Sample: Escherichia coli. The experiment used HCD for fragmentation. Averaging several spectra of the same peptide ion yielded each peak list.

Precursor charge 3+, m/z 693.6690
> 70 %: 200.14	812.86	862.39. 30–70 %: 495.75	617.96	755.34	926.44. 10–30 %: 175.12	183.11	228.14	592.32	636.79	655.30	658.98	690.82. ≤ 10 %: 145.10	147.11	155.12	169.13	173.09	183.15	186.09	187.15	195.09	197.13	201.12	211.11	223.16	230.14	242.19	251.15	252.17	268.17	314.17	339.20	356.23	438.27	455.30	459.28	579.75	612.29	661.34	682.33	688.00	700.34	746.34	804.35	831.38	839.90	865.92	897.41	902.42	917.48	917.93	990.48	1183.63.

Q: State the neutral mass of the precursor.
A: It is 2077.985 Da, since (m/z − 1.00728) × 3 gives that value.

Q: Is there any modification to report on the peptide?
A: Modifications to report: none.

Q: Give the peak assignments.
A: y1 at 175.12; a2 at 200.14; b2-NH3 at 211.11; b2 at 228.14; y3++ at 230.14; internal IK at 242.19; b3-NH3 at 339.20; b3 at 356.23; b4-NH3 at 438.27; b4 at 455.30; y3 at 459.28; y8++ at 495.75; y16+++ at 617.96; y11++ at 655.30; parent-NH3+++ at 688.00; y12++ at 690.82; y5-NH3 at 700.34; b14++ at 746.34; y13++ at 755.34; y14-NH3++ at 804.35; y14++ at 812.86; y6-NH3 at 831.38; y15++ at 862.39; y7-NH3 at 902.42; y16-NH3++ at 917.93; y16++ at 926.44; y8 at 990.48

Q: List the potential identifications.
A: NIKVDEAGFDAAMEEQRR (prob. 99%)